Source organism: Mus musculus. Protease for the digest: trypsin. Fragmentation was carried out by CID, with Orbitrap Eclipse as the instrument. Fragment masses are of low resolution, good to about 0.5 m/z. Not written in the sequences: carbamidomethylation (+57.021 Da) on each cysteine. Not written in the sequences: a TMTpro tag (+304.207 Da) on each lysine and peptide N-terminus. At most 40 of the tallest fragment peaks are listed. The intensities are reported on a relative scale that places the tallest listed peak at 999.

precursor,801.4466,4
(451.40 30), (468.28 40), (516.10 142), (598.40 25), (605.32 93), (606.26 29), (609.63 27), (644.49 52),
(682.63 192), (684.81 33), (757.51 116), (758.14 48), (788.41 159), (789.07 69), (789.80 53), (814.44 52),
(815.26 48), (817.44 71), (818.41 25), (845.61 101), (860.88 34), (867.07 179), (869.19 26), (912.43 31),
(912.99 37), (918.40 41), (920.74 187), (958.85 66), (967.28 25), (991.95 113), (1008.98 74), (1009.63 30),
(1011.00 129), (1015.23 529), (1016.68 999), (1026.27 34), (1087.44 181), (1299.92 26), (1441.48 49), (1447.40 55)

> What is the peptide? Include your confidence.
YHPDKNPDNPEAADKFK (0.99)

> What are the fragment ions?
451.40 is y_1, 598.40 is y_2, 516.10 is y_3^2+, 644.49 is y_6^2+, 757.51 is y_8^2+, 814.44 is y_9^2+, 920.74 is y_11^2+, 1299.92 is y_15^2+, 867.07 is y_15^3+, 468.28 is b_1, 605.32 is b_2, 817.44 is b_4, 682.63 is b_6^2+, 788.41 is b_8^2+, 845.61 is b_9^2+, 1087.44 is b_14^2+, 606.26 is b_2 isotope, 818.41 is b_4 isotope

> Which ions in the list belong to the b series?
b1, b2, b4, b6, b8, b9 and b14.

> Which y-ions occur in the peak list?
y1, y2, y3, y6, y8, y9, y11 and y15.